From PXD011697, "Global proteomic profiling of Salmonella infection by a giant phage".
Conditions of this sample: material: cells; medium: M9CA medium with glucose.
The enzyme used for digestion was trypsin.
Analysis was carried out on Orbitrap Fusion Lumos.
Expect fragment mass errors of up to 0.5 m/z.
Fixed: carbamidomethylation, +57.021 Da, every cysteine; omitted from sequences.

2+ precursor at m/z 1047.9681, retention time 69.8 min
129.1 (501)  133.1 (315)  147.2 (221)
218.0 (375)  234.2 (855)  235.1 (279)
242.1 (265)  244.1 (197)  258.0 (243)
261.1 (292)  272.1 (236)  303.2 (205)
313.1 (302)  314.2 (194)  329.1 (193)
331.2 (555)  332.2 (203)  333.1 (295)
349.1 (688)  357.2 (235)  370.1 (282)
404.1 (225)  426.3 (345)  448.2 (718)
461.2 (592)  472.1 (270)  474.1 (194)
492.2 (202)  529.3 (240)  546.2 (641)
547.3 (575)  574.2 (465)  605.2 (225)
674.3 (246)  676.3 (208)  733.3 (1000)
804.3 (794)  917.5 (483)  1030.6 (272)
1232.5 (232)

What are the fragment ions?
147.2 [y1]; 234.2 [y2]; 349.1 [y3]; 448.2 [y4]; 676.3 [y6]; 733.3 [y7]; 804.3 [y8]; 917.5 [y9]; 1030.6 [y10]; 1232.5 [y12]; 129.1 [b2]; 244.1 [b3]; 404.1 [b4]; 461.2 [b5]; 574.2 [b6]; 331.2 [y3-H2O]; 529.3 [y5-H2O]; 546.2 [a6]

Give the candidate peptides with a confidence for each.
{"AGDCGICESDLLAGEVVDSK": 0.99}